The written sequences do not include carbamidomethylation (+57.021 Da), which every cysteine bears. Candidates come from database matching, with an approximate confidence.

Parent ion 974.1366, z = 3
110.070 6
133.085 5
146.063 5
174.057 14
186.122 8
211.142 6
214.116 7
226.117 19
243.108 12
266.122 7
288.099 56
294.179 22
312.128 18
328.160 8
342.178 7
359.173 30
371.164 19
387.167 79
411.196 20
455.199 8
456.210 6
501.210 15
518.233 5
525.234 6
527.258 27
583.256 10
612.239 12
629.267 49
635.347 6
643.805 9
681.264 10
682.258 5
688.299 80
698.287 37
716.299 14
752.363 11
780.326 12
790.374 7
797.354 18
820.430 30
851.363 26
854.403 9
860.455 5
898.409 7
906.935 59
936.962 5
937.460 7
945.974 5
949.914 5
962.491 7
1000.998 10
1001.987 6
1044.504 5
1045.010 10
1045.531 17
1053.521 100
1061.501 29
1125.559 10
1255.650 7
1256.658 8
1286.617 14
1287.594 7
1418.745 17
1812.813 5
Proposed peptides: {"[Acetyl]-MNVNQSVPPVPPFGQPQPIYPGYHQS": "firm"}
Bonds covered: 13 of 25
Precursor neutral mass: 2919.388 Da
Residues the ladder does not order: P8-V10, P11-Q15, P16-Q17, P18-I19, P21-Y23, H24-S26
Labelled peaks: 371.16 -> y3, 688.30 -> y6, 851.36 -> y7, 1061.50 -> y9, 1286.62 -> y11, 643.81 -> y11(2+), 906.94 -> y16(2+), 1053.52 -> y19(2+), 174.06 -> b1, 288.10 -> b2, 387.17 -> b3, 501.21 -> b4, 629.27 -> b5, 716.30 -> b6, 1045.01 -> y19-NH3(2+), 612.24 -> b5-NH3, 698.29 -> b6-H2O, 797.35 -> b7-H2O, 146.06 -> a1, 359.17 -> a3, 186.12 -> internal NV-CO, 211.14 -> internal PI, 214.12 -> internal NV, 226.12 -> internal QP, 243.11 -> internal NQ, 266.12 -> internal HQ, 294.18 -> internal VPP, 328.16 -> internal NVN, 342.18 -> internal VNQ, 411.20 -> internal GQPQ, 455.20 -> internal PGYH, 527.26 -> internal PPFGQ, 583.26 -> internal PGYHQ, 635.35 -> internal PPVPPF, 110.07 -> imm H

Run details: The sample was prepared from Homo sapiens. Conditions of this sample: material: colorectal tissue, microdissected cells (FFPE); clinical group: adenoma. Tandem mass spectra were obtained by HCD.